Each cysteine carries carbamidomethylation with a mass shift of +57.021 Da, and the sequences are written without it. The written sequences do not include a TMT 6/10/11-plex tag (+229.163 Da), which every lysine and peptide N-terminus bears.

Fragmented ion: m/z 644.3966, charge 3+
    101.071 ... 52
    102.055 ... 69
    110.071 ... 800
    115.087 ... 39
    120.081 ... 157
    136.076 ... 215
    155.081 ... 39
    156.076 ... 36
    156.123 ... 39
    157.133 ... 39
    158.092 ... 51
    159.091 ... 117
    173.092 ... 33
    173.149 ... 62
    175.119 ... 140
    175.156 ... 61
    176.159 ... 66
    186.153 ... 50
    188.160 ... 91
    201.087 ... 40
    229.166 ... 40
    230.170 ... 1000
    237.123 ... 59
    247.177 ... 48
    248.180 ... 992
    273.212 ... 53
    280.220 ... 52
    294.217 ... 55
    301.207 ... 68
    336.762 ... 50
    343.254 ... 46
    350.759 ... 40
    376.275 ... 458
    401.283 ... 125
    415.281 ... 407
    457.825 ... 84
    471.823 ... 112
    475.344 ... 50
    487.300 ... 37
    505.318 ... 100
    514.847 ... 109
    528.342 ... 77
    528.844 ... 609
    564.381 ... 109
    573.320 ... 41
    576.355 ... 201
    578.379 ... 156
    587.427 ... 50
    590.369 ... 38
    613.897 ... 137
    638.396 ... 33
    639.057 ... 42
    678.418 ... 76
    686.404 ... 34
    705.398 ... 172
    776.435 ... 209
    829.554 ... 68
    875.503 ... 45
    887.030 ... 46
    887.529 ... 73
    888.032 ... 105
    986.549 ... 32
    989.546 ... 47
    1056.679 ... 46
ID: KLEINVAEAEK (confidence 99%)
PTMs: only the fixed ones; Calculated mass: 1930.1708 Da; Matched intensity: 47%; Bonds covered: 10 of 10; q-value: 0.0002; Protein: Sorting nexin 4 (SNX4, A0A669F8Y5); Location: 89-99; Taxon: Oreochromis niloticus; Neutral mass: 1930.168 Da
Annotation:
    101.071 ... 52 "unassigned"
    102.055 ... 69 "Imm-E"
    110.071 ... 800 "unassigned"
    115.087 ... 39 "unassigned"
    120.081 ... 157 "unassigned"
    136.076 ... 215 "unassigned"
    155.081 ... 39 "unassigned"
    156.076 ... 36 "unassigned"
    156.123 ... 39 "unassigned"
    157.133 ... 39 "unassigned"
    158.092 ... 51 "unassigned"
    159.091 ... 117 "unassigned"
    173.092 ... 33 "unassigned"
    173.149 ... 62 "unassigned"
    175.119 ... 140 "unassigned"
    175.156 ... 61 "unassigned"
    176.159 ... 66 "unassigned"
    186.153 ... 50 "unassigned"
    188.160 ... 91 "unassigned"
    201.087 ... 40 "unassigned"
    229.166 ... 40 "unassigned"
    230.170 ... 1000 "tag ion"
    237.123 ... 59 "unassigned"
    247.177 ... 48 "unassigned"
    248.180 ... 992 "unassigned"
    273.212 ... 53 "unassigned"
    280.220 ... 52 "unassigned"
    294.217 ... 55 "b1++"
    301.207 ... 68 "unassigned"
    336.762 ... 50 "unassigned"
    343.254 ... 46 "unassigned"
    350.759 ... 40 "b2++"
    376.275 ... 458 "y1+"
    401.283 ... 125 "unassigned"
    415.281 ... 407 "b3++"
    457.825 ... 84 "unassigned"
    471.823 ... 112 "b4++"
    475.344 ... 50 "unassigned"
    487.300 ... 37 "unassigned"
    505.318 ... 100 "y2+"
    514.847 ... 109 "unassigned"
    528.342 ... 77 "unassigned"
    528.844 ... 609 "b5++"
    564.381 ... 109 "unassigned"
    573.320 ... 41 "unassigned"
    576.355 ... 201 "y3+"
    578.379 ... 156 "b6++"
    587.427 ... 50 "b1+"
    590.369 ... 38 "unassigned"
    613.897 ... 137 "b7++"
    638.396 ... 33 "parent-H2O+++"
    639.057 ... 42 "unassigned"
    678.418 ... 76 "b8++"
    686.404 ... 34 "unassigned"
    705.398 ... 172 "y4+"
    776.435 ... 209 "y5+"
    829.554 ... 68 "b3+"
    875.503 ... 45 "y6+"
    887.030 ... 46 "unassigned"
    887.529 ... 73 "unassigned"
    888.032 ... 105 "unassigned"
    986.549 ... 32 "unassigned"
    989.546 ... 47 "y7+"
    1056.679 ... 46 "b5+"

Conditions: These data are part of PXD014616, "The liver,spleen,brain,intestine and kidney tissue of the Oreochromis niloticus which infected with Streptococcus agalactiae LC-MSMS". Sample from Oreochromis niloticus niloticus. Conditions of this sample: fraction: 10. Proteins were digested with trypsin. Acquisition details: instrument Q Exactive, fragmentation HCD.